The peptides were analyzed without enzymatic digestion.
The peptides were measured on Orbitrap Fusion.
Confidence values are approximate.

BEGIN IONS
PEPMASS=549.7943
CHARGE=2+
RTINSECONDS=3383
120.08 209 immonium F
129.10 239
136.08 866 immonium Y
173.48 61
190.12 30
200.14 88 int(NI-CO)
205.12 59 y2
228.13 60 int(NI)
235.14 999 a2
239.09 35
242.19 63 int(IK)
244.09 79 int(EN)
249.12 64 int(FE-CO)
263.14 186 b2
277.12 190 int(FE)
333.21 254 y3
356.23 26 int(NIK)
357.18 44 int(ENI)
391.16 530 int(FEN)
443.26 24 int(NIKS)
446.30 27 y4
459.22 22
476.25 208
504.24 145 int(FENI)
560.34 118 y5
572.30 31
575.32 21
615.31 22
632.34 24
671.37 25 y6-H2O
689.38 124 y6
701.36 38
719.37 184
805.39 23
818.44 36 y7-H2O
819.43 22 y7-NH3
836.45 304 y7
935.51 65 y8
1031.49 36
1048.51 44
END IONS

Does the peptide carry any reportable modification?
No, nothing to report.

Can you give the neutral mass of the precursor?
A neutral mass of 1097.574 Da follows from (m/z − 1.00728) × 2.

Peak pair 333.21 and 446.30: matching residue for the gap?
Gap: 113.09 | Match: leucine or isoleucine (L/I) | Residue mass: 113.08

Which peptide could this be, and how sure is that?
{"YVFENIKSV": "99%"}

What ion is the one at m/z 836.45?
m/z 836.45 is labelled y7, which refers to the last 7 residues (FENIKSV), charge 1+.

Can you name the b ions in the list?
b2.